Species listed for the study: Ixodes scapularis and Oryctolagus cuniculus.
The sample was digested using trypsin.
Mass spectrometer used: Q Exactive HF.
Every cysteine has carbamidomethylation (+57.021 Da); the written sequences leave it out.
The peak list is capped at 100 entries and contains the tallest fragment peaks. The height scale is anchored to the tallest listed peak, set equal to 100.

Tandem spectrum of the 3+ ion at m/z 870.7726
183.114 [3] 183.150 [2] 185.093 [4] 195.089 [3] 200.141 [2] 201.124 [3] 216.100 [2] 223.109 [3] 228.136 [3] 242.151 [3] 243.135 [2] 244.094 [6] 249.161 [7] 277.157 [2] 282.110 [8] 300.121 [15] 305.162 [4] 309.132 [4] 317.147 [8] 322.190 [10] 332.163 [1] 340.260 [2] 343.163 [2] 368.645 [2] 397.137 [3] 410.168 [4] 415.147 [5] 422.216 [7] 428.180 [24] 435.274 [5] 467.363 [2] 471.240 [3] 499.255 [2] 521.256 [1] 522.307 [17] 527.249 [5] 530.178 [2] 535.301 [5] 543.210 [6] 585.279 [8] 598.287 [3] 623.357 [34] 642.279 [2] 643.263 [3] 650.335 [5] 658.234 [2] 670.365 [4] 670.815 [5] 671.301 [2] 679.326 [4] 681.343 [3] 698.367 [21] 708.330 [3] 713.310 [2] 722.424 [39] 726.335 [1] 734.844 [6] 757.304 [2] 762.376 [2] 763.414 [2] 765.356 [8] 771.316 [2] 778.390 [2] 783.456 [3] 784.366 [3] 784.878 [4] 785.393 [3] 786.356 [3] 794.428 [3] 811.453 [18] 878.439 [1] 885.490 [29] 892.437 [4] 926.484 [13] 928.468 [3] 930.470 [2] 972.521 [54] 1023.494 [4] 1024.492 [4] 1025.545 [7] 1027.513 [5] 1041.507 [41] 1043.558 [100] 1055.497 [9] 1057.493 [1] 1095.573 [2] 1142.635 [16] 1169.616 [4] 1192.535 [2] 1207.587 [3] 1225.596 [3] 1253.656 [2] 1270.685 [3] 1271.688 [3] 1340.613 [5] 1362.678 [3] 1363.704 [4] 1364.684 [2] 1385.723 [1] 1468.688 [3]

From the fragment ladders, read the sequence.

Precursor m/z = 870.7726, charge = 3+, neutral mass = 2609.296 Da.

The y-ion series, read from the C-terminus, with a start of 19.018 (water plus a proton):
y2 322.190: +303.172 = a gap (could be F + R, in either order)
y3 435.274: +113.084 = L/I
y4 522.307: +87.033 = S
y5 623.357: +101.050 = T
y6 722.424: +99.067 = V
y7 885.490: +163.066 = Y
y8 972.521: +87.031 = S
y9 1043.558: +71.037 = A
y10 1142.635: +99.077 = V
y11 1270.685: +128.050 = Q
y12 1385.723: +115.038 = D
Going from the last y ion to the whole peptide (MH+): 1224.58 = unidentified residues

Reading the b ions from the N-terminus, with a proton (1.007) as the start:
b2 277.157: +276.150 = a gap (could be L/I + Y, in either order)
b4 471.240: +194.083 = a gap (could be G + H, in either order)
b5 585.279: +114.039 = N
b6 698.367: +113.088 = L/I
b7 811.453: +113.086 = L/I
b8 926.484: +115.031 = D
b9 1041.507: +115.023 = D
b11 1225.596: +184.089 = a gap (could be P + S, in either order)
b12 1340.613: +115.017 = D
b13 1468.688: +128.075 = Q

These singly charged ions give only part of the sequence: <276.150><194.083>NLLDD<184.089>DQVASYVTSL<303.172>. L stands for leucine or isoleucine, which have the same mass.

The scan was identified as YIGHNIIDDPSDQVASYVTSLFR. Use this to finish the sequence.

- YI: calculated 276.147, observed 276.150
- GH: calculated 194.080, observed 194.083
- PS: calculated 184.085, observed 184.089
- FR: calculated 303.170, observed 303.172
Whole peptide: calculated 2609.276 Da, measured 2609.296.

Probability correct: 0.99
Assigned peaks: [(322.19, "y2"), (435.27, "y3"), (522.31, "y4"), (623.36, "y5"), (722.42, "y6"), (885.49, "y7"), (972.52, "y8"), (1043.56, "y9"), (1142.64, "y10"), (1270.69, "y11"), (1385.72, "y12"), (277.16, "b2"), (471.24, "b4"), (585.28, "b5"), (698.37, "b6"), (811.45, "b7"), (926.48, "b8"), (1041.51, "b9"), (521.26, "b9^2"), (1225.60, "b11"), (1340.61, "b12"), (670.82, "b12^2"), (1468.69, "b13"), (734.84, "b13^2"), (305.16, "y2-NH3"), (1025.55, "y9-H2O"), (1253.66, "y11-NH3"), (681.34, "b6-NH3"), (794.43, "b7-NH3"), (1023.49, "b9-H2O"), (1024.49, "b9-NH3"), (1207.59, "b11-H2O"), (726.34, "b13-NH3^2"), (249.16, "a2"), (783.46, "a7"), (183.11, "internal-VT-H2O"), (185.09, "internal-PS"), (195.09, "internal-GH"), (200.14, "internal-NI-CO"), (201.12, "internal-VT"), (216.10, "internal-DQ-CO"), (228.14, "internal-NI"), (244.09, "internal-DQ"), (282.11, "internal-DPS-H2O"), (300.12, "internal-DPS"), (309.13, "internal-GHN"), (343.16, "internal-DQV"), (415.15, "internal-DDPS"), (422.22, "internal-IGHN"), (428.18, "internal-PSDQ"), (527.25, "internal-PSDQV"), (598.29, "internal-PSDQVA"), (1271.69, "y11 13C")]